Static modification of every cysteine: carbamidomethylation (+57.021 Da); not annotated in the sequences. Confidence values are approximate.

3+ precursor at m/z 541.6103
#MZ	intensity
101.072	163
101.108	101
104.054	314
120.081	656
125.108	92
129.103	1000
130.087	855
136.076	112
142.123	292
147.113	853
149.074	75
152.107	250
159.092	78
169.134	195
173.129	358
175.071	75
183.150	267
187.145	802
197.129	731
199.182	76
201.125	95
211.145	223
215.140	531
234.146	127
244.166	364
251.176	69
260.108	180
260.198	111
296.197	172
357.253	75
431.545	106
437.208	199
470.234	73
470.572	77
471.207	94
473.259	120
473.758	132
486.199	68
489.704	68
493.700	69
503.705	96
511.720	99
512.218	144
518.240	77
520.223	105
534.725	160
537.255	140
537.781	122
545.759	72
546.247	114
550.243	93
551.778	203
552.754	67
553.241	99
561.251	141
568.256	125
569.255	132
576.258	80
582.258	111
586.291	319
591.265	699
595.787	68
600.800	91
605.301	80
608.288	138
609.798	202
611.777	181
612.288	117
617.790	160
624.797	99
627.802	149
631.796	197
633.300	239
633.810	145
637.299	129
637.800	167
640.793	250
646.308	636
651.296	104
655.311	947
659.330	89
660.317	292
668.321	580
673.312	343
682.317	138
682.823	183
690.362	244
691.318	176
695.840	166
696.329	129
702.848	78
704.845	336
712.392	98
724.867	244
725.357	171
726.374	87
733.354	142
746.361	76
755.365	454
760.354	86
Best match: LTVPILPNSECTLK plus a calcium ion in place of two protons (+37.947 Da), site not determined
Confidence: high
Assignments: y1-H2O (129.103); y11^2 (655.311); y1-NH3 (130.087); y1 (147.113); a2 (187.145); b2-H2O (197.129); y11-H2O^2 (646.308); b2 (215.140); y13^2 (755.365); y12^2 (704.845); y11^3 (437.208); b3-H2O (296.197); y12-H2O^2 (695.840); y12-NH3^2 (696.329); y2 (260.198); immonium K (101.108); y9^2 (550.243); y12^3 iso1 (470.572); y13-H2O^2 (746.361); y12^3 (470.234); y8^2 (493.700)

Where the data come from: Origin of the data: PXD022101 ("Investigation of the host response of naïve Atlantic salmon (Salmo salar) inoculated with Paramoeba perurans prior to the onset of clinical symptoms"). Species: Salmo salar. The sample: material: blood serum. The proteins had been digested by trypsin. Precursors were fragmented using HCD; instrument: Q Exactive.